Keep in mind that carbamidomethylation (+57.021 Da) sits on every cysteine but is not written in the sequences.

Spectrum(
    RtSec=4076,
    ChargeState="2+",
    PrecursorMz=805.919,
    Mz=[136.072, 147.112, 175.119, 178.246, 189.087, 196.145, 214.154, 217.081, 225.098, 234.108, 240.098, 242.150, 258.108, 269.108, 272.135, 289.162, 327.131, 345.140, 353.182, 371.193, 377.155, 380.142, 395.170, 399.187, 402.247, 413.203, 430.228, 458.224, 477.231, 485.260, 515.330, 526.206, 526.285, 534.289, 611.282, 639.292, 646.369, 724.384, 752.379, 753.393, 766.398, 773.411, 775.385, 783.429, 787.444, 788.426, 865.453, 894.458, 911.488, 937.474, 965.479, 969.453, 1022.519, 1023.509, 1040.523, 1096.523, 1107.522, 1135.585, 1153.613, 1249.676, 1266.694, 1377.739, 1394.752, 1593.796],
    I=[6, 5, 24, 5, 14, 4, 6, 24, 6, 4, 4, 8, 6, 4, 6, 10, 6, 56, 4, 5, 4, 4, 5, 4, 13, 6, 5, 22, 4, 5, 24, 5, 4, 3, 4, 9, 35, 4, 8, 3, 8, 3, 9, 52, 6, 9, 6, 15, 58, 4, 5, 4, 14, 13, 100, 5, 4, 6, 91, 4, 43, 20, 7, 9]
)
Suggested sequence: SEQLLEQHMLLNR (confidence 0.99)
Chemical formula: C68H115N21O22S
Theoretical neutral mass: 1609.8246 Da
Backbone bonds with an ion: 11 of 12
From protein: Cilia- and flagella-associated protein 91 (g.29663, A0A1B6FAT7)
Position in protein: 121-133
Measured neutral mass: 1609.823 Da
Order taken from the database: S1-E2
Labelled peaks: y1 (175.119), a2 (189.087), internal QL-CO (214.154), b2 (217.081), internal EQ-H2O (240.098), internal QL (242.150), internal EQ (258.108), internal HM (269.108), y2-NH3 (272.135), y2 (289.162), b3-H2O (327.131), b3 (345.140), internal EQL-H2O (353.182), internal EQL (371.193), internal EQH-H2O (377.155), internal EQH (395.170), y3 (402.247), a4 (430.228), b4 (458.224), y4 (515.330), internal EQHM (526.206), y5 (646.369), y12-H2O(2+) (753.393), y6-NH3 (766.398), y6 (783.429), y7-NH3 (894.458), y7 (911.488), y8-H2O (1022.519), y8-NH3 (1023.509), y8 (1040.523), y9 (1153.613), y10-NH3 (1249.676), y10 (1266.694), y11-NH3 (1377.739), y11 (1394.752)

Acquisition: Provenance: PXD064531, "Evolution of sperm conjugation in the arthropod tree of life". Sample conditions: organism: Cuerna striata; material: spermatostyles (pooled from several males); extract: SDS-PAGE gel slice, in-gel tryptic digest; fraction: gel slice 2. The digestion used trypsin. Spectra from Orbitrap Fusion Lumos.